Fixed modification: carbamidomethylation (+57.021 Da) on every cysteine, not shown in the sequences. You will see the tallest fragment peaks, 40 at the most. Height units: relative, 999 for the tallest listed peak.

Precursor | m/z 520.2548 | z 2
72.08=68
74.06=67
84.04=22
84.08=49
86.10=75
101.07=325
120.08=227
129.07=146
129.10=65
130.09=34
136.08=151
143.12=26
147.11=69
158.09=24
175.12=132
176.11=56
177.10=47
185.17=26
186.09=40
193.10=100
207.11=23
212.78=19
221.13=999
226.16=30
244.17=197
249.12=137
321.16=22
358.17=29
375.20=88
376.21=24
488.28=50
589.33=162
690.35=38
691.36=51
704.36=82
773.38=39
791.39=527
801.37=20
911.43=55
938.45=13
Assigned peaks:
74.06: a1
84.04: imm. E-H2O
86.10: imm. L/I
120.08: imm. F
158.09: y1-NH3
175.12: y1
221.13: a2
249.12: b2
358.17: y3-NH3
375.20: y3
488.28: y4
589.33: y5
704.36: y6
773.38: y7-H2O
791.39: y7
Leading candidate: TFSDTIAER, probability 99%
Elemental formula: C44H70N12O17
Monoisotopic mass: 1038.4982 Da
Share of listed intensity explained: 61%
Neutral mass: 1038.495 Da
Order not fixed by the main ion series: T1-F2, A7-E8

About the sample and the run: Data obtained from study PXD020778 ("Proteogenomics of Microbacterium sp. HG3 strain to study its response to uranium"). The sample under study is from Microbacterium sp. Digested with trypsin. Run on Q Exactive HF.